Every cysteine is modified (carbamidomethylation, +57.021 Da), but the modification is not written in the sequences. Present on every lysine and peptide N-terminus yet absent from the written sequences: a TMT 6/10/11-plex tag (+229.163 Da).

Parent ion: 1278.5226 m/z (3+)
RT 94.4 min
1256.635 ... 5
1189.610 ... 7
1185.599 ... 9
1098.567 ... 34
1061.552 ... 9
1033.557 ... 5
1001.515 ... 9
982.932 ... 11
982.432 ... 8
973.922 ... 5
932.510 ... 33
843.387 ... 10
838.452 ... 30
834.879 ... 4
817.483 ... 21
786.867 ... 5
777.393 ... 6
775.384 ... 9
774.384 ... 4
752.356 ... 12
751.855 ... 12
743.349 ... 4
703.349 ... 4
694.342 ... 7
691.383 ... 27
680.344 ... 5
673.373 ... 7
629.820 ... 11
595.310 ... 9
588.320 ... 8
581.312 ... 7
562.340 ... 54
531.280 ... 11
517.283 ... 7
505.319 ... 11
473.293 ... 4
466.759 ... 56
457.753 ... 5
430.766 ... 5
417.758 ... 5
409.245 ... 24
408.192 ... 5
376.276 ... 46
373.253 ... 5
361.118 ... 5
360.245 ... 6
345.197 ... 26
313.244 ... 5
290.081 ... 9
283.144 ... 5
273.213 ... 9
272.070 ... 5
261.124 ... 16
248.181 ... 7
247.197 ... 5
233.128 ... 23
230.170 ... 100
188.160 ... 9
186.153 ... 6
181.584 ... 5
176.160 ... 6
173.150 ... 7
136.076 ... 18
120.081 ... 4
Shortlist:
  DKDDEQS[Phospho]EDS[Phospho]NYDECEASPYFEGEK, probability 55%
  DKDDEQS[Phospho]EDSNY[Phospho]DECEASPYFEGEK, probability 45%
Taxon: Plasmodium falciparum | Observed mass: 3832.546 Da
Fragment ions under the best match: 120.08 [imm. F]; 136.08 [imm. Y]; 230.17 [intact tag]; 233.13 [internal PY-CO]; 261.12 [internal PY]; 272.07 [internal EC-H2O]; 290.08 [internal EC]; 345.20 [b(1)]; 361.12 [internal CEA]; 376.28 [y(1)]; 408.19 [internal PYF]; 409.25 [b(3) 2+]; 457.75 [b(4)-H2O 2+]; 466.76 [b(4) 2+]; 473.29 [internal KD]; 505.32 [y(2)]; 531.28 [b(5) 2+]; 562.34 [y(3)]; 588.32 [internal KDD]; 595.31 [b(6) 2+]; 629.82 [b(7)-H3PO4 2+]; 673.37 [y(4)-H2O]; 691.38 [y(4)]; 694.34 [b(8)-H3PO4 2+]; 751.86 [b(9)-H3PO4 2+]; 752.36 [b(9)-H3PO4 2+ M+1]; 817.48 [b(3)]; 838.45 [y(5)]; 932.51 [b(4)]; 1001.52 [y(6)]; 1033.56 [a(5)]; 1061.55 [b(5)]; 1098.57 [y(7)]; 1185.60 [y(8)]; 1189.61 [b(6)]; 1256.64 [y(9)]

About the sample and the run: The specimen is from Plasmodium falciparum 3D7. The digestion used trypsin. The instrument in this experiment was Orbitrap Eclipse; ions were fragmented by HCD.